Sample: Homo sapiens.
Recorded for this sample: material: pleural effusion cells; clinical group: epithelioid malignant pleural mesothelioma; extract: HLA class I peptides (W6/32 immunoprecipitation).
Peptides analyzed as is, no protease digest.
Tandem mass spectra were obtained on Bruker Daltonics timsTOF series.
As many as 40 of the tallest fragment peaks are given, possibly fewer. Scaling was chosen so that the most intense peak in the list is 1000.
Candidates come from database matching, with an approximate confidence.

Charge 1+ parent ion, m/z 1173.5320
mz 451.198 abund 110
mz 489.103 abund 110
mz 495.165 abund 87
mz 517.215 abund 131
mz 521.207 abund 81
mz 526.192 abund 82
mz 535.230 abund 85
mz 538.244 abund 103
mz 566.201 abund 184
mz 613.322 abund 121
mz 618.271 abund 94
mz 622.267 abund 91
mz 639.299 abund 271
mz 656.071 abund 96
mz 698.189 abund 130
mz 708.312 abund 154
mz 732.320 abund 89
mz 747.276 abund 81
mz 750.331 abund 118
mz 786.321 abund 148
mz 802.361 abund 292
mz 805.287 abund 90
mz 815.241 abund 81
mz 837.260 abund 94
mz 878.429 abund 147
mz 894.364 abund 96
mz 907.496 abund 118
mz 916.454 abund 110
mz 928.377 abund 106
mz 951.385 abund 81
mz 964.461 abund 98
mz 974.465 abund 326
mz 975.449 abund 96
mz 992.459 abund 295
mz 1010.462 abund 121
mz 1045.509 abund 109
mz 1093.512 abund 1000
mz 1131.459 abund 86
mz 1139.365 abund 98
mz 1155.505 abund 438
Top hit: EEIYTNKNY
Confidence: 99%
Lower-ranked matches: nothing close
Modified residues: none | Bonds covered: 6 of 8
Assignments: 1155.505 p-H2O, 974.465 b8-H2O, 992.459 b8, 802.361 y6, 639.299 y5, 878.429 b7, 517.215 b4-H2O, 750.331 b6, 538.244 y4, 964.461 a8, 975.449 b8-NH3, 618.271 b5-H2O, 622.267 y5-NH3, 732.320 b6-H2O, 535.230 b4